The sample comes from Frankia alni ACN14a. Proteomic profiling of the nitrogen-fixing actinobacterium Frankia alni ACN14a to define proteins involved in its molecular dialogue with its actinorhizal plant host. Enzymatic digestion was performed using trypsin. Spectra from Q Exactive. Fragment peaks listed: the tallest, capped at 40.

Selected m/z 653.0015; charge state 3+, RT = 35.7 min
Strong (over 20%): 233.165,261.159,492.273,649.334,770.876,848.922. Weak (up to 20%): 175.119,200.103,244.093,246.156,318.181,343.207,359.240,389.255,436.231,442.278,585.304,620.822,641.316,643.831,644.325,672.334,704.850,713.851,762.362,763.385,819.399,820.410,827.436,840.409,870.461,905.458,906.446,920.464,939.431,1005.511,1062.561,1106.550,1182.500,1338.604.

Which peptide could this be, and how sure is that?
FLGVNEGAADRPQQDLAR
Confidence: confident, 99%
Not ruled out: none in contention

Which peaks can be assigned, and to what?
- 175.119: y1
- 200.103: internal GAA
- 233.165: a2
- 244.093: internal NE
- 246.156: y2
- 261.159: b2
- 318.181: b3
- 359.240: y3
- 492.273: y8²⁺
- 585.304: y10²⁺
- 620.822: y11²⁺
- 649.334: y12²⁺
- 704.850: y13-H2O²⁺
- 713.851: y13²⁺
- 762.362: y14-NH3²⁺
- 770.876: y14²⁺
- 820.410: y15²⁺
- 827.436: y7
- 840.409: y16-NH3²⁺
- 848.922: y16²⁺
- 905.458: y17²⁺

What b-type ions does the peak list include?
b2 and b3.

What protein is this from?
VWFA domain-containing protein (FRAAL0748, Q0RSN9), residues 217 to 234.